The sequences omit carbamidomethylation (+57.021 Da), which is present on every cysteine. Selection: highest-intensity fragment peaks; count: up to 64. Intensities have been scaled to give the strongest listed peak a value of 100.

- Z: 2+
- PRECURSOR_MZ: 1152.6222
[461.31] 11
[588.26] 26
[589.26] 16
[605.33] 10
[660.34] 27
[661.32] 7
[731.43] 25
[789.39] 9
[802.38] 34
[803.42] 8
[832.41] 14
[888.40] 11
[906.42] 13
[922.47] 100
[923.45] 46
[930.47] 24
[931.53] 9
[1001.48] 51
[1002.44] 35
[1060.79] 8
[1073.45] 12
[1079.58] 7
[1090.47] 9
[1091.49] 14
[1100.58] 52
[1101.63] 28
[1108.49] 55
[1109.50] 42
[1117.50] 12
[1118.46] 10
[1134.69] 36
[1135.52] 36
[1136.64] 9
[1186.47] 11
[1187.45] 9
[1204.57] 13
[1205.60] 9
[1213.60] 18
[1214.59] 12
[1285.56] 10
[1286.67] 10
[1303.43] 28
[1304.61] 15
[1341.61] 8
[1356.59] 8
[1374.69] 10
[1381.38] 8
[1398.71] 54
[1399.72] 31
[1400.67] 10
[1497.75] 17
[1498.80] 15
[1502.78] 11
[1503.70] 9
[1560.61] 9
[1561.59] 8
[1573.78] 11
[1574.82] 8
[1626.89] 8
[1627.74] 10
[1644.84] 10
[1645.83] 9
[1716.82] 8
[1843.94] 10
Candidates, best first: {"LAFTGSTEVGQIVAQAAAQSNLK": "90%"}
Mods: none
Molecular formula: C100H166N28O34
Theoretical neutral mass: 2303.2121 Da
Error: +7.7 ppm
Matched intensity: 59%
Cleavages seen: 15 of 22
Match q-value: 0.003
Residues the ladder does not order: L1-A2, F3-T7, S20-L22
Annotation: y4 (461.31), y5 (589.26), y6 (660.34), y6 M+1 (661.32), y7 (731.43), b8-H2O (789.39), y8 (802.38), y8 M+1 (803.42), b9-H2O (888.40), b9 (906.42), y9 (930.47), y9 M+1 (931.53), y10 (1001.48), y10 M+1 (1002.44), y21 2+ (1060.79), b11-H2O (1073.45), b22 2+ (1079.58), b11 (1091.49), y11 (1100.58), y11 M+1 (1101.63), b12-H2O (1186.47), b12-H2O M+1 (1187.45), b12 (1204.57), b12 M+1 (1205.60), y12 (1213.60), y12 M+1 (1214.59), b13-H2O (1285.56), b13-NH3 (1286.67), y13 (1341.61), b14-H2O (1356.59), b14 (1374.69), y14 (1398.71), y14 M+1 (1399.72), y15 (1497.75), y15 M+1 (1498.80), b15 (1502.78), b15 M+1 (1503.70), b16 (1573.78), b16 M+1 (1574.82), y16 (1626.89), b17-NH3 (1627.74), b17 (1644.84), b17 M+1 (1645.83), b19 (1843.94)

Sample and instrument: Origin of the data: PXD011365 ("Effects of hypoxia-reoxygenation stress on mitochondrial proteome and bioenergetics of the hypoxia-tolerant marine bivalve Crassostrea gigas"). The sample comes from Magallana gigas. Recorded for this sample: material: gill mitochondria; extract: phosphoprotein-enriched mitochondrial proteins. The peptides result from digestion with trypsin. The fragment scans are low resolution (about ±0.5 m/z).